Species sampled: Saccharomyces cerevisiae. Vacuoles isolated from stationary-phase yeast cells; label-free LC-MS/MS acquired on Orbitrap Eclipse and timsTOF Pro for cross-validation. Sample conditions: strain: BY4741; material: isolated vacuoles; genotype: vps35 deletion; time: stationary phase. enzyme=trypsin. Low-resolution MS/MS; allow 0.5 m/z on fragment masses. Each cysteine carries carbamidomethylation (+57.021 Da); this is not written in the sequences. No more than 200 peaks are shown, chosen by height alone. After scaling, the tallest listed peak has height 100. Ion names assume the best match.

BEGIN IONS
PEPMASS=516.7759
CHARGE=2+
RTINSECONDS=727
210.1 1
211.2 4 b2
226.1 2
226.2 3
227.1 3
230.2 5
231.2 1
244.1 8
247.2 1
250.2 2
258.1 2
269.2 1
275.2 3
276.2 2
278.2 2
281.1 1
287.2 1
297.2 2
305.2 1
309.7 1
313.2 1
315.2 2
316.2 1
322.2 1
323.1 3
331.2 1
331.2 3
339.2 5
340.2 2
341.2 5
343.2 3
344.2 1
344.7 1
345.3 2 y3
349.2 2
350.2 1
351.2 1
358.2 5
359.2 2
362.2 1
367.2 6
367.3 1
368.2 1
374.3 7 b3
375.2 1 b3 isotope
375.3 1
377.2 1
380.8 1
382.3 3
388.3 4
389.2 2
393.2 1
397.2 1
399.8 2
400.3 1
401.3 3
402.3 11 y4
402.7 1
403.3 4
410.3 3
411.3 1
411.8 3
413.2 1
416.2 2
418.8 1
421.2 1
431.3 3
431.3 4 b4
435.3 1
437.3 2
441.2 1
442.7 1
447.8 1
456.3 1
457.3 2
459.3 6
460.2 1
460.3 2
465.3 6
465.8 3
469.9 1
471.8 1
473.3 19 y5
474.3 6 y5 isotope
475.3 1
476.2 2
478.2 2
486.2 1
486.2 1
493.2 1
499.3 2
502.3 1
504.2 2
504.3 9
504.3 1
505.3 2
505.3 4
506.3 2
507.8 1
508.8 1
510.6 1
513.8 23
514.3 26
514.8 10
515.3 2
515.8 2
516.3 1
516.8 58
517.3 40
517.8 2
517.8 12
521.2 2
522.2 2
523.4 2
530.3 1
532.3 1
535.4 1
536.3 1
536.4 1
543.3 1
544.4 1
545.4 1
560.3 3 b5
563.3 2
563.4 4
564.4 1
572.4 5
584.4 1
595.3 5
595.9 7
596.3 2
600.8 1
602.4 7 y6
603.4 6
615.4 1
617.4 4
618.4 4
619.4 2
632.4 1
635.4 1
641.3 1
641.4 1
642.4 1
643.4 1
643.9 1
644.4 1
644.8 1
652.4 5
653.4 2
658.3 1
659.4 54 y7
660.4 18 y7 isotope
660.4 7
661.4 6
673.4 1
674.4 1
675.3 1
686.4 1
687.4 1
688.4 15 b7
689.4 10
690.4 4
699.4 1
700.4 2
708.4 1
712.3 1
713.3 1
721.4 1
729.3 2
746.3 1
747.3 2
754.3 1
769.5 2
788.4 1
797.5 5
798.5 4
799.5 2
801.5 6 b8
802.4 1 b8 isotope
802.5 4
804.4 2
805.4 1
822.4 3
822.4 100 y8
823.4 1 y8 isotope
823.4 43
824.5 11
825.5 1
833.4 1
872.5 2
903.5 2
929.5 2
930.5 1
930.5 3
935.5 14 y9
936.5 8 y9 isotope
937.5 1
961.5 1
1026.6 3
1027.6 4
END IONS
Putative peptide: PIYGEAGIGR (prob. 0.99)
Modifications: none
Theoretical neutral mass: 1031.5400 Da
Precursor mass error: -2.7 ppm
Intensity explained: 32%
Taxon: Saccharomyces cerevisiae
Precursor neutral mass: 1031.537 Da